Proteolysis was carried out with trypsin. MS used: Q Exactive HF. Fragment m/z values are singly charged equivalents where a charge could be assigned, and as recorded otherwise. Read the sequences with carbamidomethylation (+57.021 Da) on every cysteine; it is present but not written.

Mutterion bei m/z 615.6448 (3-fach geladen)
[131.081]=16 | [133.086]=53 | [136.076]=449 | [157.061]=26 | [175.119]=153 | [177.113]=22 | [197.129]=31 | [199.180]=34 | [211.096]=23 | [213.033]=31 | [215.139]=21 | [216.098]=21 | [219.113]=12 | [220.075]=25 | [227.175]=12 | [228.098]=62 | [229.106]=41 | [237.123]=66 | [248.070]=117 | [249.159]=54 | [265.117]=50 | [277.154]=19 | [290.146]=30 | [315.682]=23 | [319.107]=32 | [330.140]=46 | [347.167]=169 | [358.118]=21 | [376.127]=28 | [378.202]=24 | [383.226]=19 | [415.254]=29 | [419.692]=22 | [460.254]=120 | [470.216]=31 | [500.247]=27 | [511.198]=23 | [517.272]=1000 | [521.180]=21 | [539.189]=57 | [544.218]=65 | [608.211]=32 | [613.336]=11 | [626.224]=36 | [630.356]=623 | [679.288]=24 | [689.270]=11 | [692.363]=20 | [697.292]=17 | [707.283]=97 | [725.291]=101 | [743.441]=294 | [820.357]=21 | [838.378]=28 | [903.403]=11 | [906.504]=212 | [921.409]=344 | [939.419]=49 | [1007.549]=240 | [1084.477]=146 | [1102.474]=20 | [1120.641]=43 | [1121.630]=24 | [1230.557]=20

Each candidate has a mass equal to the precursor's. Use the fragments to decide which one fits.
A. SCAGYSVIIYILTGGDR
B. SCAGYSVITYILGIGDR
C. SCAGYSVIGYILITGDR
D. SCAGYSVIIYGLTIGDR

Option: B; peptide: SCAGYSVITYILGIGDR.

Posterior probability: 0.99
Peak labels:
mz,ion
175.119,y1
290.146,y2
347.167,y3
460.254,y4
517.272,y5
630.356,y6
315.682,y6++
743.441,y7
906.504,y8
1007.549,y9
1120.641,y10
248.070,b2
319.107,b3
376.127,b4
539.189,b5
626.224,b6
725.291,b7
838.378,b8
939.419,b9
330.140,y3-NH3
500.247,y5-NH3
613.336,y6-NH3
358.118,b4-H2O
521.180,b5-H2O
608.211,b6-H2O
707.283,b7-H2O
921.409,b9-H2O
1084.477,b10-H2O
220.075,a2
511.198,a5
197.129,internal-IT-H2O
199.180,internal-IL-CO
215.139,internal-IT
227.175,internal-IL
237.123,internal-TY-CO
249.159,internal-YI-CO
265.117,internal-TY
277.154,internal-YI
378.202,internal-ITY
136.076,immonium Y